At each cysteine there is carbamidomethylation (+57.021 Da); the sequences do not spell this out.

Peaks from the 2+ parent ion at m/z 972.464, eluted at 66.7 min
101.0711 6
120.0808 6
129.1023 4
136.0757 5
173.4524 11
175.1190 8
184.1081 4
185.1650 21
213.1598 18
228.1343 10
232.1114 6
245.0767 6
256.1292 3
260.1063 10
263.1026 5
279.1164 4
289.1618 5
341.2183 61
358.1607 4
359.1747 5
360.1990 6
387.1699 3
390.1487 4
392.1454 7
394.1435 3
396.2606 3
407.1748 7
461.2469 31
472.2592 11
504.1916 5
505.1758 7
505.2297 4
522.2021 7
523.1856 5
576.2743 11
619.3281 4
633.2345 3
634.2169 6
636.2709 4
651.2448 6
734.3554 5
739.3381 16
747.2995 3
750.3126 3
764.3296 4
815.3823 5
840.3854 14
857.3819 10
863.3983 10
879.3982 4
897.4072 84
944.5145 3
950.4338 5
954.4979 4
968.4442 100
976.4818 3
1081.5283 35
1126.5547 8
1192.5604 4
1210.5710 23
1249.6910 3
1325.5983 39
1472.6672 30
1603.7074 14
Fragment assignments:
175.1190 y1 +R
289.1618 y2 +N
360.1990 y3 +A
461.2469 y4 +T
576.2743 y5 +D
739.3381 y6 +Y
840.3854 y7 +T
897.4072 y8 +G
968.4442 y9 +A
1081.5283 y10 +I
1210.5710 y11 +E
1325.5983 y12 +D
1472.6672 y13 +F
1603.7074 y14 +M
213.1598 b2 +IV
341.2183 b3 +Q
472.2592 b4 +M
619.3281 b5 +F
734.3554 b6 +D
863.3983 b7 +E
976.4818 b8 +I
879.3982 y8-H2O
950.4338 y9-H2O
1192.5604 y11-H2O
857.3819 y15-H2O^2
185.1650 a2
228.1343 int. VQ
232.1114 int. QM-CO
245.0767 int. DE
260.1063 int. QM
263.1026 int. FD
279.1164 int. MF
358.1607 int. DEI
359.1747 int. VQM
392.1454 int. FDE
394.1435 int. MFD
407.1748 int. QMF
505.2297 int. FDEI
522.2021 int. QMFD
523.1856 int. MFDE
101.0711 immonium Q
120.0808 immonium F
136.0757 immonium Y
Peptide call: IVQMFDEIAGTYDTANR
How sure: very strong
PTMs: none
Formula: C84H130N22O29S
Matched intensity: 87%
Bonds covered: 15 of 16
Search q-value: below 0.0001
Protein: Demethylmenaquinone methyltransferase (ubiE, A0AA86AJL5)
Protein positions: 21-37
Protein's organism: Sulfurospirillum multivorans
Observed mass: 1942.913 Da
Residues the ladder does not order: I1-V2

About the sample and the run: The study's record names Sulfurospirillum multivorans and Sulfurospirillum cavolei NBRC 109482. Cells lysed by bead mill; crude extract run briefly into SDS gel, band excised, reduced, alkylated, trypsin digested, ZipTip desalted; nano-LC C18 90 min gradient, Orbitrap Fusion DDA with HCD. Conditions of this sample: material: cells; extract: crude extract, short SDS gel cleanup. Protease: trypsin. Acquisition details: instrument Orbitrap Fusion, fragmentation HCD.